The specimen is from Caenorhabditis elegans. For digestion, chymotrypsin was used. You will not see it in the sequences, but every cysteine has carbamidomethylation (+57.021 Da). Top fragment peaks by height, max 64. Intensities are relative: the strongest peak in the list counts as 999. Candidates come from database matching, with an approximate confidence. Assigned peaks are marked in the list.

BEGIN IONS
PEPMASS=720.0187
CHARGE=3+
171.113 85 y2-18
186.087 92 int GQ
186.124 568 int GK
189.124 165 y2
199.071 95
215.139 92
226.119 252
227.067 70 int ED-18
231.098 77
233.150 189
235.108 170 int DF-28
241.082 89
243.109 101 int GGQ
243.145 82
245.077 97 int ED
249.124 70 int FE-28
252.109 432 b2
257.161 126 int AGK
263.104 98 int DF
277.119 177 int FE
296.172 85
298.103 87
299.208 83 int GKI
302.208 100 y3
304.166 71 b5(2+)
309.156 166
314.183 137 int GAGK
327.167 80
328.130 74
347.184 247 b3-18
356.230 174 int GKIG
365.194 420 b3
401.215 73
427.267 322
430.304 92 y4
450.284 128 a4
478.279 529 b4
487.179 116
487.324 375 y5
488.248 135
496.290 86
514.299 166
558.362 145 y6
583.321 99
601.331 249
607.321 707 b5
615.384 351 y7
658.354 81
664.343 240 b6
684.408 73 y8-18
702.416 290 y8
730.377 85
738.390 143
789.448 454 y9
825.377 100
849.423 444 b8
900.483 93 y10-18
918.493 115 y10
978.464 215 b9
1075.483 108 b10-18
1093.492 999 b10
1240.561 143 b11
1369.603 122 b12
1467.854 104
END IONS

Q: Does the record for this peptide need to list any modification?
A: Modifications to report: none.

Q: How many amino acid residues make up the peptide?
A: Number of residues: 21.

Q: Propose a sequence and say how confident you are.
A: HNLLEGGQEDFESSGAGKIGL (99%)

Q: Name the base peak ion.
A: m/z 1093.492 = b10; the first 10 residues (HNLLEGGQED), charge 1+.